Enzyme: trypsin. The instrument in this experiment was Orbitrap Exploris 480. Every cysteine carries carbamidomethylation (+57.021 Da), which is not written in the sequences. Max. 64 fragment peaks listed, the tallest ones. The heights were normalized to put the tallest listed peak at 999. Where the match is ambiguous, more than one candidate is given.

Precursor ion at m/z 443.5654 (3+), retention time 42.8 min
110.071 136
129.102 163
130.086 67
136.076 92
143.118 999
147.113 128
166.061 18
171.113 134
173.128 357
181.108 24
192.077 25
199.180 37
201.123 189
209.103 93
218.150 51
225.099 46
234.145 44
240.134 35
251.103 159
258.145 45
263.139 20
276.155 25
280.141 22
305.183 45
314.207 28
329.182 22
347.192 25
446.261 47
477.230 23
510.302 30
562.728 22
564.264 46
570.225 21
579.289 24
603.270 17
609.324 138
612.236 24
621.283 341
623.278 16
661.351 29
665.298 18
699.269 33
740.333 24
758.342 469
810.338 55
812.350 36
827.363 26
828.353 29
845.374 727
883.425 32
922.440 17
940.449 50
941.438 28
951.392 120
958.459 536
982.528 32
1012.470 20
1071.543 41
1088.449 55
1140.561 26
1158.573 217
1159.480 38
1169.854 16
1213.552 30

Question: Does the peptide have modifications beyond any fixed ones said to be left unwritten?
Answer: The answer is no.

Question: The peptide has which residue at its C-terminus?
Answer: K (lysine).

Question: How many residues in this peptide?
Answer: It contains 13 residues.

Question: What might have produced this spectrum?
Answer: GISIISHGSSNEK
How sure: near certain, 99%
Also possible: none

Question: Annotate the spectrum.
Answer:
110.071	imm. H
129.102	y1-H2O+
130.086	y1-NH3+
143.118	a2+
147.113	y1+
171.113	b2+
173.128	int(IS-CO)
201.123	int(IS)
225.099	int(SH)
240.134	b3-H2O+
258.145	b3+
276.155	y2+
314.207	int(ISI)
477.230	y4+
564.264	y5+
603.270	y6-H2O+
621.283	y6+
740.333	y7-H2O+
758.342	y7+
827.363	y8-H2O+
828.353	y8-NH3+
845.374	y8+
940.449	y9-H2O+
941.438	y9-NH3+
958.459	y9+
1071.543	y10+
1140.561	y11-H2O+
1158.573	y11+